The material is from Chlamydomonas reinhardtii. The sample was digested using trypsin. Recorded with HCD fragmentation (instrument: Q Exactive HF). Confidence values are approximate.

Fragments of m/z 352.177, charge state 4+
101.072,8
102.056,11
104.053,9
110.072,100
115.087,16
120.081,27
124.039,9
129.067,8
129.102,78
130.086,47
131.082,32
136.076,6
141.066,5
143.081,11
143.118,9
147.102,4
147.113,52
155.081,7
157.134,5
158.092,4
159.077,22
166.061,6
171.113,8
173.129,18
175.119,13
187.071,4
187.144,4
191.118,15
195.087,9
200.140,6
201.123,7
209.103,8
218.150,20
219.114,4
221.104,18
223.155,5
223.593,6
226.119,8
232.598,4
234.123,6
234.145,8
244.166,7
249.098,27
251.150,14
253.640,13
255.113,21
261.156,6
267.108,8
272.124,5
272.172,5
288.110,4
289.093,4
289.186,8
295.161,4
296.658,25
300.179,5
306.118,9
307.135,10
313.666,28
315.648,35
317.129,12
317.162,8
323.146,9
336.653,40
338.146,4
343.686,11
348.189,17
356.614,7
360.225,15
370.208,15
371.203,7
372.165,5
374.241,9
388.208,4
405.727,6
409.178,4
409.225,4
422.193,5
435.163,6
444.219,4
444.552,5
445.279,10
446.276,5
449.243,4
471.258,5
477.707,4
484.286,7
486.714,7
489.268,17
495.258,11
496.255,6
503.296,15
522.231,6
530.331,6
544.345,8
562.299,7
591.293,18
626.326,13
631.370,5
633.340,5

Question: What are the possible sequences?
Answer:
1) GQHGESALHEAAAK	secure, 99%

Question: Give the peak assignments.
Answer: Imm-H at 110.072, y1-H2O at 129.102, y1 at 147.113, y1-NH3 at 130.086, y6 2+ at 313.666, y2 at 218.150, y5 at 489.268, y4 at 360.225, y7 2+ at 370.208, y6 at 626.326, Imm-E at 102.056, b3 at 323.146, b3-NH3 at 306.118, Imm-Q at 101.072, y3 at 289.186, y2-NH3 at 201.123, y2-H2O at 200.140, y8 2+ at 405.727, y5-H2O at 471.258, int(EAA) at 272.124, a2 at 158.092, int(HEA) at 338.146, y9 2+ at 449.243